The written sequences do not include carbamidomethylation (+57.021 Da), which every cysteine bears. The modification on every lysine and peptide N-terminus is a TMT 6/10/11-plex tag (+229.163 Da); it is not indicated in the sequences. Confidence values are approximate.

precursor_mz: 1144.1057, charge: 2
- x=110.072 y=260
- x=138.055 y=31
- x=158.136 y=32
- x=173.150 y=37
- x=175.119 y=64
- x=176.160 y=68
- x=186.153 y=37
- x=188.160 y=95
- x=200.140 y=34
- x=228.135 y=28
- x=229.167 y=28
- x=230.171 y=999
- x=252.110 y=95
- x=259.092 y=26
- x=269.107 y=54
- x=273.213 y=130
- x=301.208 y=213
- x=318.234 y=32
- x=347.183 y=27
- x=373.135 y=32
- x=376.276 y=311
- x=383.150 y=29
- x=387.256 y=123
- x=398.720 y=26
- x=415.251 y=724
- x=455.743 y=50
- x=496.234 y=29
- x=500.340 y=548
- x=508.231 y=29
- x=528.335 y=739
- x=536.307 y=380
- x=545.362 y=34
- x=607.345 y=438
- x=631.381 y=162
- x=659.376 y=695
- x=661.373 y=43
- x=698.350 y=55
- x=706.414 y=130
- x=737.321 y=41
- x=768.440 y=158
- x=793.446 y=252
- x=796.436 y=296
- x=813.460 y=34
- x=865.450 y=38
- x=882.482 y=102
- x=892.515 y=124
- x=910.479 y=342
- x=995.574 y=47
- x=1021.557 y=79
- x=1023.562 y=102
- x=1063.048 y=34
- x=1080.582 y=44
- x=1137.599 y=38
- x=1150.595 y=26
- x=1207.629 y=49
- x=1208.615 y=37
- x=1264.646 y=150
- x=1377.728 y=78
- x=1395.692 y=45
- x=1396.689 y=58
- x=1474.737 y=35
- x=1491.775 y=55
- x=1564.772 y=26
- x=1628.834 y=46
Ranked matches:
  ANLMHNLGGEEVSVACK [almost certain]
Modifications: only the fixed ones; Elemental formula: C91[13C]8H165N25[15N]2O30S2; Calculated monoisotopic mass: 2286.1866 Da; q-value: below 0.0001; Protein: Alpha-2-HS-glycoprotein (Ahsg, P29699); Protein's organism: Mus musculus; Precursor neutral mass: 2286.197 Da; Residues the ladder does not order: none
Assignments: y1 at 376.276, y2 at 536.307, y3 at 607.345, y4 at 706.414, y5 at 793.446, y6 at 892.515, y7 at 1021.557, y8 at 1150.595, y9 at 1207.629, y10 at 1264.646, y11 at 1377.728, y12 at 1491.775, y13 at 1628.834, b1 at 301.208, b2 at 415.251, b3 at 528.335, b4 at 659.376, b5 at 796.436, b6 at 910.479, b7 at 1023.562, b8 at 1080.582, b9 at 1137.599, b11 at 1395.692, b11++ at 698.350, y12-NH3 at 1474.737, b13-NH3 at 1564.772, a1 at 273.213, a2 at 387.256, a3 at 500.340, a4 at 631.381, a5 at 768.440, a6 at 882.482, a7 at 995.574, internal NL-CO at 200.140, internal NL at 228.135, internal HN at 252.110, internal EE at 259.092, internal MH at 269.107, internal GGEE at 373.135, internal MHN at 383.150, internal NLMH at 496.234, H immonium at 110.072, cleaved tag at 230.171, b11 M+1 at 1396.689

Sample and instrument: Source organism: Mus musculus. Experimental condition: material: skeletal muscle. Proteins were subjected to digestion with trypsin. Note that the instrument was Q Exactive HF.